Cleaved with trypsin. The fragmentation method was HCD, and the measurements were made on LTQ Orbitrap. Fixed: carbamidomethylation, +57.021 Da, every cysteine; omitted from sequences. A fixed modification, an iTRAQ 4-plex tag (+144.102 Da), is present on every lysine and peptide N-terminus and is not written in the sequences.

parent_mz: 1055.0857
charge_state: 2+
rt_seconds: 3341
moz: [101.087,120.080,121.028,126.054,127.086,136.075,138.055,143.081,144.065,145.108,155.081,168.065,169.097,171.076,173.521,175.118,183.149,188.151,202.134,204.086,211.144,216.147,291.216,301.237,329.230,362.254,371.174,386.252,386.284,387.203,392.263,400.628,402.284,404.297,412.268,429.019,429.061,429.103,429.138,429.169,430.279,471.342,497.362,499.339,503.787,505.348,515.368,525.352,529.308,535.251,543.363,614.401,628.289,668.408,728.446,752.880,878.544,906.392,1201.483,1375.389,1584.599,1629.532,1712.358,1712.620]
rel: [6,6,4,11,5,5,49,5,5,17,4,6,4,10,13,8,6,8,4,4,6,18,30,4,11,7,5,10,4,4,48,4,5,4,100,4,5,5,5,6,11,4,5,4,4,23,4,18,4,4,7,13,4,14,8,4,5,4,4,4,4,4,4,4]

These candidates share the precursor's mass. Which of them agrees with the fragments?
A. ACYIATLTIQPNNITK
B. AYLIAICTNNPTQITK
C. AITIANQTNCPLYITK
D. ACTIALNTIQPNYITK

Candidate C, AITIANQTNCPLYITK. How many b and y ions match? 4 for A, 4 for B, 11 for C and 5 for D.

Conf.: high
Assigned peaks:
136.075  imm(Y)
145.108  whole tag
183.149  internal PL-CO
188.151  a1
211.144  internal PL
216.147  b1
291.216  y1
301.237  a2
329.230  b2
371.174  internal CPL
392.263  y2
402.284  a3
412.268  b3-H2O
430.279  b3
505.348  y3
515.368  a4
525.352  b4-H2O
543.363  b4
614.401  b5
668.408  y4
728.446  b6
878.544  y6